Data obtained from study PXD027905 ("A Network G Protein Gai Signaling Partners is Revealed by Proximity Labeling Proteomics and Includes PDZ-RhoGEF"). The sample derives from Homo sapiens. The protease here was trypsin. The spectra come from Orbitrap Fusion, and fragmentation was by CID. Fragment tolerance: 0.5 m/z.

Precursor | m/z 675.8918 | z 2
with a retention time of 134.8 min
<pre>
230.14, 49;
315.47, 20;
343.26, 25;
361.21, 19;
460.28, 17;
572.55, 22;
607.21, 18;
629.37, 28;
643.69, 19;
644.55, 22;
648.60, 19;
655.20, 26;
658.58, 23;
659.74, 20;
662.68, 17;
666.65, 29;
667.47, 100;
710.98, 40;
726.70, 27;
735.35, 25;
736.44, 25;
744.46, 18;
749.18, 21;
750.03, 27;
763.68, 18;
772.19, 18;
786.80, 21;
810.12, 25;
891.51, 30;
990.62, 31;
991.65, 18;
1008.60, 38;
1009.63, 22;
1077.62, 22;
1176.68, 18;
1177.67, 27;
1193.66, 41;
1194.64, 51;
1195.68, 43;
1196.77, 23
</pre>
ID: [TMT6plex]-MVFQIQISR
Est. probability: 0.99
Modified residues: a TMT 6/10/11-plex tag on the N-terminus
Chemical formula: C58[13C]4H104N15[15N]O15S
Calculated mass: 1349.7692 Da
Backbone bonds with an ion: 5 of 8
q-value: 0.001
Source protein: Oncostatin-M-specific receptor subunit beta (OSMR, Q99650)
Species: Homo sapiens
Measured neutral mass: 1349.769 Da
What each peak is:
| m/z | ion |
|---|---|
| 990.62 | y8 |
| 891.51 | y7 |
| 735.35 | b4 |
| 361.21 | b1 |
| 1176.68 | b8 |
| 744.46 | y6 |
| 991.65 | y8 iso1 |
| 607.21 | b3 |
| 460.28 | b2 |